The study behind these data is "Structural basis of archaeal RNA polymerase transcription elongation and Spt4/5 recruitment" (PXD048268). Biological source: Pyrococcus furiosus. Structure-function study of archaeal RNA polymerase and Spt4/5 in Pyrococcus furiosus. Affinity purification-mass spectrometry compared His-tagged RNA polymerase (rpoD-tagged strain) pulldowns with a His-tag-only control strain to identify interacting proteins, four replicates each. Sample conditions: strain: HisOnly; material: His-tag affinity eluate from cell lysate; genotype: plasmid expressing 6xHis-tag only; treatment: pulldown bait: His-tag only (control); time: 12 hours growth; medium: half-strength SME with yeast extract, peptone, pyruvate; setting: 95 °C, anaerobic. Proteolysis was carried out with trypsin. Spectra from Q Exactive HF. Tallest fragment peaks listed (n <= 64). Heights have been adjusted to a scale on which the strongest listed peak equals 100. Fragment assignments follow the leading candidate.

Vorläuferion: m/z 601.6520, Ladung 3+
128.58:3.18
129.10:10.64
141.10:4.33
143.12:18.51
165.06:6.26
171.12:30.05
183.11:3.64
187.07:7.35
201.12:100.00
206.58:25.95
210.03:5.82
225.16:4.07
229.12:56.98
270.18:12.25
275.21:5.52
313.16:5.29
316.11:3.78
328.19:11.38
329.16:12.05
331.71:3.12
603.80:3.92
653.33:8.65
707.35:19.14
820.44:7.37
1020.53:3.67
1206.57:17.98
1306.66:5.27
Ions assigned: {"275.21": "y2", "707.35": "y6", "820.44": "y7", "1020.53": "y9", "1206.57": "y11", "603.80": "y11²⁺", "653.33": "y12²⁺", "229.12": "b2", "328.19": "b3", "129.10": "y1-H2O", "201.12": "a2", "187.07": "int(GE)", "270.18": "int(VAV)", "316.11": "int(GEE)"}
Top hit: DLVAVVGEEALSETDKK (confidence 0.99)
PTMs: none | Chemical formula: C77H131N19O30 | Precursor error: +1.8 ppm | Share of listed intensity explained: 68% | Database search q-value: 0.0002 | Organism: Pyrococcus furiosus | Precursor neutral mass: 1801.934 Da